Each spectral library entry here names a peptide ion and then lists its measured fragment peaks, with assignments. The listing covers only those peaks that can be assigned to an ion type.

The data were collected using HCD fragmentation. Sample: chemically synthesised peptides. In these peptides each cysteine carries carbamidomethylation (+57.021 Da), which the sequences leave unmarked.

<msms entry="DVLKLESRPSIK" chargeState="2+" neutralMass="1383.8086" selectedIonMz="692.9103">
<m_z>102.054 112.086 129.102 130.086 147.113 187.107 215.102 242.185 529.319 687.414 816.450 929.541 1057.635 1170.722</m_z>
<I>53 37 999 90 194 175 124 78 63 81 94 227 87 44</I>
<annotation>"immonium E" "immonium R-17" "y1-18" "y1-17" "y1" "a2" "b2" "y2-18" "y9^2" "y6" "y7" "y8" "y9" "y10"</annotation>
</msms>
Confidence: confident

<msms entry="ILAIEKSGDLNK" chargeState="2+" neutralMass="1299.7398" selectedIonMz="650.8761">
<m_z>129.102 130.086 147.113 157.133 185.128 199.180 227.175 240.133 243.132 244.129 258.143 261.155 298.212 314.171 373.170 374.239 383.301 411.296 427.255 436.727 445.733 489.267 502.274 537.792 540.337 546.287 585.825 594.335 615.305 616.295 633.319 743.397 755.460 761.414 872.445 873.438 890.456 927.512 986.519 1003.539 1056.568 1057.553 1074.578 1154.648 1187.658</m_z>
<I>323 83 194 185 169 999 966 120 60 60 54 215 768 59 41 218 101 57 127 68 61 33 222 660 38 141 35 486 57 49 456 65 32 439 154 109 661 117 64 389 76 146 877 39 80</I>
<annotation>"y1-18" "y1-17" "y1" "int LA-28" "int LA" "a2" "b2" "int EK-18" "int IE" "y2-17" "int EK" "y2" "b3" "int AIE" "int SGDL" "y3" "a4" "b4" "int LAIE" "y8-18^2" "y8^2" "y4" "y9^2" "y10^2" "b5" "y5" "y11-17^2" "y11^2" "y6-18" "y6-17" "y6" "y7-18" "b7" "y7" "y8-18" "y8-17" "y8" "b9" "y9-17" "y9" "y10-18" "y10-17" "y10" "b11" "y11"</annotation>
</msms>
Confidence: confident

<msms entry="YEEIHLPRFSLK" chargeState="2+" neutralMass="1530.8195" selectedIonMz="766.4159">
<m_z>110.071 120.081 129.102 130.086 136.076 147.113 223.155 251.150 254.161 259.092 260.197 265.118 293.113 347.230 362.181 364.234 380.192 394.160 422.155 494.295 499.301 507.244 509.232 535.237 555.843 601.347 644.302 650.399 672.298 729.439 730.425 747.450 785.379 842.526 843.513 860.535 980.567 997.593 1110.681 1239.720</m_z>
<I>373 42 119 80 405 122 201 277 59 85 40 551 819 36 64 48 106 35 545 63 158 52 45 50 44 60 159 43 167 68 231 999 75 38 90 510 64 618 104 94</I>
<annotation>"immonium H" "immonium F" "y1-18" "y1-17" "immonium Y" "y1" "int IH-28" "int IH" "int PR" "int EE" "y2" "a2" "b2" "y3" "int EIH-18" "int IHL" "int EIH" "a3" "b3" "y4" "y8^2" "a4" "int EEIH" "b4" "y9^2" "int PRFSL" "a5" "y5" "b5" "y6-18" "y6-17" "y6" "b6" "y7-18" "y7-17" "y7" "y8-17" "y8" "y9" "y10"</annotation>
</msms>
Confidence: confident